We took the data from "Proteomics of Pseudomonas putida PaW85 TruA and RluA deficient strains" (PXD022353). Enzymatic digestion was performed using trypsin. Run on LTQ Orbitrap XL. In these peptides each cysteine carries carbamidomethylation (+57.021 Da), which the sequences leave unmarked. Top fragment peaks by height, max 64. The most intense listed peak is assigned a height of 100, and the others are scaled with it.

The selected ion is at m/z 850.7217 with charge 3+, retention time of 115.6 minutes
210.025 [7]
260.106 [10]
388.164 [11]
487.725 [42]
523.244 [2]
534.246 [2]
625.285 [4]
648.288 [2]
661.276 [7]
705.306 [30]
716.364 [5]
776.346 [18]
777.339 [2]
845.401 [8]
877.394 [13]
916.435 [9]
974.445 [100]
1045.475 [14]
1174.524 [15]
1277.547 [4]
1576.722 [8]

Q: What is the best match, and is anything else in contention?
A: MQQLCPDKEFVEAPTAGNGAACR (prob. 99%)

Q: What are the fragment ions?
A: 534.246 (y_5); 648.288 (y_6); 705.306 (y_7); 776.346 (y_8); 877.394 (y_9); 974.445 (y_10); 487.725 (y_10²⁺); 1045.475 (y_11); 523.244 (y_11²⁺); 1174.524 (y_12); 260.106 (b_2); 388.164 (b_3); 661.276 (b_5); 1277.547 (b_10); 1576.722 (b_13); 716.364 (internal PDKEFV)

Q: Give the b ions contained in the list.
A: b2, b3, b5, b10 and b13.

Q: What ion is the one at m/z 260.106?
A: Identity of m/z 260.106: b_2 - the first 2 residues (MQ), charge 1+.

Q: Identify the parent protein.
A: Quinolinate synthase (nadA, A5VZW1), residues 271 to 293.